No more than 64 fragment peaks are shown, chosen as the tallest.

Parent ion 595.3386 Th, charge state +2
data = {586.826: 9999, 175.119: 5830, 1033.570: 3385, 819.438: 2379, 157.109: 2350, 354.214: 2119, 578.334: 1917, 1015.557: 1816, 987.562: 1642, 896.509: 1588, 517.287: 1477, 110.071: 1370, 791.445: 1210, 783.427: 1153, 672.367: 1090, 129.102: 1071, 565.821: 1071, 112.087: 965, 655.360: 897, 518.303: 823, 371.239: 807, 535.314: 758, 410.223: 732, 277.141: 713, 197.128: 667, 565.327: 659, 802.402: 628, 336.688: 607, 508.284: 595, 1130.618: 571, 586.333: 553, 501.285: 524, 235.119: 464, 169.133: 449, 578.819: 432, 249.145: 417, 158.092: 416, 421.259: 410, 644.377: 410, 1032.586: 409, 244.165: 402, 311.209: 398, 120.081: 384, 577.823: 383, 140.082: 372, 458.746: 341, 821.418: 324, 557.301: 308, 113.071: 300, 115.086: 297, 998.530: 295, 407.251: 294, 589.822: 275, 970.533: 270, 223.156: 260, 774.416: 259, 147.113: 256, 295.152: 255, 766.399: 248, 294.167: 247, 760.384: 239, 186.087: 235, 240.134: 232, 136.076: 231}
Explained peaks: {"175.119": "y1 +R", "371.239": "y3 +PV", "518.303": "y4 +F", "655.360": "y5 +H", "783.427": "y6 +Q", "896.509": "y7 +I", "1033.570": "y8 +H", "517.287": "y8^2", "294.167": "b2 +RH", "407.251": "b3 +I", "535.314": "b4 +Q", "672.367": "b5 +H", "336.688": "b5^2", "819.438": "b6 +F", "410.223": "b6^2", "458.746": "b7^2 +P", "1015.557": "b8 +V", "508.284": "b8^2", "157.109": "y1-H2O", "158.092": "y1-NH3", "354.214": "y3-NH3", "501.285": "y4-NH3", "766.399": "y6-NH3", "277.141": "b2-NH3", "802.402": "b6-NH3", "998.530": "b8-NH3", "644.377": "a5", "791.445": "a6", "987.562": "a8", "586.333": "prec-H2O^2", "586.826": "prec-NH3^2", "169.133": "int PV-CO", "197.128": "int PV", "110.071": "imm H", "112.087": "imm R-NH3", "120.081": "imm F"}
Sequence: RHIQHFPVR
Confidence in the match: high
Mods: none | Mass error: -0.2 ppm | Bond coverage: 8 of 8 | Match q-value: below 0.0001 | Protein: Ribonuclease G (Amuc_0541, B2UP09) | Protein positions: 267-275 | Organism: Akkermansia muciniphila | Observed mass: 1188.663 Da | Stretches of unproven order: none

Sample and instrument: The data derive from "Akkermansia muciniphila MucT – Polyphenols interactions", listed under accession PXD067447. Sample origin: Akkermansia muciniphila ATCC BAA-835. The sample: strain: MucT (ATCC BAA-835); material: cells; medium: basal medium; treatment: vehicle control; time: 12 h. Protease: trypsin. The instrument was Orbitrap Exploris 480, and the fragmentation method was HCD.